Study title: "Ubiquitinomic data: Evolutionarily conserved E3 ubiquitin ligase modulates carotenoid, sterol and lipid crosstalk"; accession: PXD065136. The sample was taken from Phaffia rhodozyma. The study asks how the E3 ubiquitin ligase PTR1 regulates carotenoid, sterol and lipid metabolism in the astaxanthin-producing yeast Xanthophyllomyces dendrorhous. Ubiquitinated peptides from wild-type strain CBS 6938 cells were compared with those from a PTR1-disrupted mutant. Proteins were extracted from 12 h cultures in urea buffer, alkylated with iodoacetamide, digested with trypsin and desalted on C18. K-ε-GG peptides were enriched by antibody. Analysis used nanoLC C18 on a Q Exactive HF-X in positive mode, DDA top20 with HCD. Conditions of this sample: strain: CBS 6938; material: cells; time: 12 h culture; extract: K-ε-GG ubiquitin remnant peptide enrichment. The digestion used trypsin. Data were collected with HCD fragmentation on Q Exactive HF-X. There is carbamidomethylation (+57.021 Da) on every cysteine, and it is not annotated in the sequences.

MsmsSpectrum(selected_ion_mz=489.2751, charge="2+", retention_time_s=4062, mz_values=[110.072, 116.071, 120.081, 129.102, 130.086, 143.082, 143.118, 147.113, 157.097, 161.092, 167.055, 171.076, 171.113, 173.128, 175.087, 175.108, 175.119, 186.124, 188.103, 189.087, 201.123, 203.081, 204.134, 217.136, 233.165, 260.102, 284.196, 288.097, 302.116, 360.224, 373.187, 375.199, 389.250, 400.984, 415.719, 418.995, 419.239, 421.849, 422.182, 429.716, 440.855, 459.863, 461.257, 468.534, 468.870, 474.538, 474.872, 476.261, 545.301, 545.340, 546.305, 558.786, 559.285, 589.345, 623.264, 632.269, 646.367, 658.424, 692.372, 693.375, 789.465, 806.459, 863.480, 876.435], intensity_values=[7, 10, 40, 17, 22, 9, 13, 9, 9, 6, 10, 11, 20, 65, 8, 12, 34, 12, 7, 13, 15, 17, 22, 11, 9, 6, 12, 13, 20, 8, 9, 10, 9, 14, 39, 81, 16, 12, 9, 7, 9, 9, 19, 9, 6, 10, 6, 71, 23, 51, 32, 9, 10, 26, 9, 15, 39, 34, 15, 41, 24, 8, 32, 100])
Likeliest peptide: STMLGVLTR
Conf.: almost certain
Modified residues: none | Molecular formula: C41H76N12O13S | Precursor mass error: -1.9 ppm | Bonds covered: 5 of 8 | Protein match: GTP-binding protein GP-1 (A0A0F7SYT6) | Order taken from the database: S1-T2, G5-V6, L7-T8
Matched peaks: a2 = 161.092; b2-H2O = 171.076; y1 = 175.119; b2 = 189.087; b3-H2O = 302.116; y3 = 389.250; y5 = 545.340; y6 = 658.424; y7 = 789.465